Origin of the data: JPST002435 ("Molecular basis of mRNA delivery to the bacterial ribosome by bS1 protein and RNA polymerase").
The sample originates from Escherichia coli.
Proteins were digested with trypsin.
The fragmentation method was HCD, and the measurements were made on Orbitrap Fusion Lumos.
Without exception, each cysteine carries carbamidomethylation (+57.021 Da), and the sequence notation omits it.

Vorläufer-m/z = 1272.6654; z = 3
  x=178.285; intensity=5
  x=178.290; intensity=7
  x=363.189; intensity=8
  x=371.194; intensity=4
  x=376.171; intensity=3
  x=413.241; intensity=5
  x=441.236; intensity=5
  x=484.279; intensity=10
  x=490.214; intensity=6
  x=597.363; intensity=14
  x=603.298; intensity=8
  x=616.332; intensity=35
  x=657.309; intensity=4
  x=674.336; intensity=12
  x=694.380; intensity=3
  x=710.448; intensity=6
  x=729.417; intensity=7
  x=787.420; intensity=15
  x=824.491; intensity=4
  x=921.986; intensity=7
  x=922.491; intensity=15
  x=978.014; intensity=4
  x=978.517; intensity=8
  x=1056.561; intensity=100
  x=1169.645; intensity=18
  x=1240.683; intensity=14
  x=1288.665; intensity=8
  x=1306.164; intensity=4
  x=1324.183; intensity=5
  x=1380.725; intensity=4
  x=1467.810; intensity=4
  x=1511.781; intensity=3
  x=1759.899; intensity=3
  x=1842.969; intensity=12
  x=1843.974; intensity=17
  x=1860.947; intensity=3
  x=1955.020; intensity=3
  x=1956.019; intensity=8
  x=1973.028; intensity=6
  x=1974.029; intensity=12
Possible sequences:
1. AIIDAILNGSLDN[Deamidated]AETFTLPMFNLAIPTELPGVDTK: about even
2. AIIDAILN[Deamidated]GSLDNAETFTLPMFNLAIPTELPGVDTK: less likely
Same sequence; the site is what is uncertain.
Fragment ions under the best match:
  x=178.285; intensity=5; label=unassigned
  x=178.290; intensity=7; label=unassigned
  x=363.189; intensity=8; label=y3
  x=371.194; intensity=4; label=unassigned
  x=376.171; intensity=3; label=int(PMF)
  x=413.241; intensity=5; label=b4
  x=441.236; intensity=5; label=int(IPTE)
  x=484.279; intensity=10; label=b5
  x=490.214; intensity=6; label=int(PMFN)
  x=597.363; intensity=14; label=b6
  x=603.298; intensity=8; label=int(PMFNL)
  x=616.332; intensity=35; label=y6
  x=657.309; intensity=4; label=unassigned
  x=674.336; intensity=12; label=int(PMFNLA)
  x=694.380; intensity=3; label=unassigned
  x=710.448; intensity=6; label=b7
  x=729.417; intensity=7; label=y7
  x=787.420; intensity=15; label=unassigned
  x=824.491; intensity=4; label=b8
  x=921.986; intensity=7; label=y17++
  x=922.491; intensity=15; label=y17++ 13C
  x=978.014; intensity=4; label=unassigned
  x=978.517; intensity=8; label=unassigned
  x=1056.561; intensity=100; label=y10
  x=1169.645; intensity=18; label=y11
  x=1240.683; intensity=14; label=y12
  x=1288.665; intensity=8; label=unassigned
  x=1306.164; intensity=4; label=unassigned
  x=1324.183; intensity=5; label=unassigned
  x=1380.725; intensity=4; label=unassigned
  x=1467.810; intensity=4; label=y14
  x=1511.781; intensity=3; label=unassigned
  x=1759.899; intensity=3; label=unassigned
  x=1842.969; intensity=12; label=y17
  x=1843.974; intensity=17; label=y17 13C
  x=1860.947; intensity=3; label=unassigned
  x=1955.020; intensity=3; label=unassigned
  x=1956.019; intensity=8; label=unassigned
  x=1973.028; intensity=6; label=unassigned
  x=1974.029; intensity=12; label=b19